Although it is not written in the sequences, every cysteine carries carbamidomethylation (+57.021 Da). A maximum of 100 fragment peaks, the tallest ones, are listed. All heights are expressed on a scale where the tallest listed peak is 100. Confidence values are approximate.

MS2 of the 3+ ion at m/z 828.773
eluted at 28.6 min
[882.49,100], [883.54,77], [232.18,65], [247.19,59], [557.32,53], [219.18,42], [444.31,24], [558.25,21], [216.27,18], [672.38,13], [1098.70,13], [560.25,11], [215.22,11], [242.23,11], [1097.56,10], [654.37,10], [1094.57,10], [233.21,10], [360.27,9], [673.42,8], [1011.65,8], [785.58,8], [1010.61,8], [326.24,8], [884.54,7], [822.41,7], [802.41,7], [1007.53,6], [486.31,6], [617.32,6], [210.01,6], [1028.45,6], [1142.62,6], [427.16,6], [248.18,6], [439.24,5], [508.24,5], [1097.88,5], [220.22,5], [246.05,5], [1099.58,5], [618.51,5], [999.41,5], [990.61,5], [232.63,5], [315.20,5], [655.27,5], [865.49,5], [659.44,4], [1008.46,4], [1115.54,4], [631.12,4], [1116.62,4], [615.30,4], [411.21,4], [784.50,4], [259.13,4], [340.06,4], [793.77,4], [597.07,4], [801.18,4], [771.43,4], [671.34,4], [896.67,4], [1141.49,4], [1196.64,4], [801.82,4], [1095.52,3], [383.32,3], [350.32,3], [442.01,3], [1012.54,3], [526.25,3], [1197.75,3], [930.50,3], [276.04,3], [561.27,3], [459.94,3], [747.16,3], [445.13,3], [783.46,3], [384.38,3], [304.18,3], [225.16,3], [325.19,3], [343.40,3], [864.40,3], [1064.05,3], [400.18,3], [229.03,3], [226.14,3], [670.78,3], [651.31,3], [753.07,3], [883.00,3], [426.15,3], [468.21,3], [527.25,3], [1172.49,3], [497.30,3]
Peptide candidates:
1. VFIKENNGKEEVSKPLDIPDGR (99%)
Theoretical neutral mass: 2483.3020 Da
Matched intensity: 49%
Source protein: Glucocorticoid-induced transcript 1 protein (GLCCI1, Q86VQ1)
Position in protein: 309-330
Species: Homo sapiens
Neutral mass: 2483.297 Da
Fragment ions:
232.18 → y(2)+
444.31 → y(4)+
557.32 → y(5)+
672.38 → y(6)+
882.49 → y(8)+
1010.61 → y(9)+
1097.56 → y(10)+
1196.64 → y(11)+
247.19 → b(2)+
360.27 → b(3)+
617.32 → b(5)+
215.22 → y(2)-NH3+
865.49 → y(8)-NH3+
1142.62 → b(10)-NH3+
219.18 → a(2)+
654.37 → y(6)-H2O+ or y(12)-H2O++
445.13 → y(4)+ M+1
558.25 → y(5)+ M+1
1197.75 → y(11)+ M+1

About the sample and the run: The biological source of the sample is Homo sapiens. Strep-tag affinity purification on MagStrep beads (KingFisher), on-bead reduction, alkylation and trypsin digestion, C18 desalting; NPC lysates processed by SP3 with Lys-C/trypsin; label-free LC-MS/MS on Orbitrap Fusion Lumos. Experimental condition: method: Orbitrap Fusion Lumos, label-free. The protease here was trypsin. Which fragmentation method? HCD. Fragment tolerance: 0.5 m/z.